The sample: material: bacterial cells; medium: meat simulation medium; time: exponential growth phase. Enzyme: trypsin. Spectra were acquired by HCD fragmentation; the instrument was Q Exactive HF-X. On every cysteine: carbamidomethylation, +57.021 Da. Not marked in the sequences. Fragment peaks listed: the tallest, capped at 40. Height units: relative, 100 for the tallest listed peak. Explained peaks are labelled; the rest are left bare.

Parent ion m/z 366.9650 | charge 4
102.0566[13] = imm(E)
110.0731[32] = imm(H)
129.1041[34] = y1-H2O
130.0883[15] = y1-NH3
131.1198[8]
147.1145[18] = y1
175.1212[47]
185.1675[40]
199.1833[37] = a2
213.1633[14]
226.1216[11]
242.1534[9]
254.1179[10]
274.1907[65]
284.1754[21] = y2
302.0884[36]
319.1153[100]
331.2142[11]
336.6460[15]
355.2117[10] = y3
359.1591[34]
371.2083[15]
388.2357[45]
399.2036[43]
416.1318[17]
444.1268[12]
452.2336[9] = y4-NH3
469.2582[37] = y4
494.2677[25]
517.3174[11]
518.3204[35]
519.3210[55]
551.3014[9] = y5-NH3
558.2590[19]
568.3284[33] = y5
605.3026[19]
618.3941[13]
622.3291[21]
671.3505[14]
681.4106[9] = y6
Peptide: LIDKNAEIVNAHK - 99%
Chemical formula: C64H109N19O20; Share of listed intensity explained: 27%; Bonds covered: 6 of 12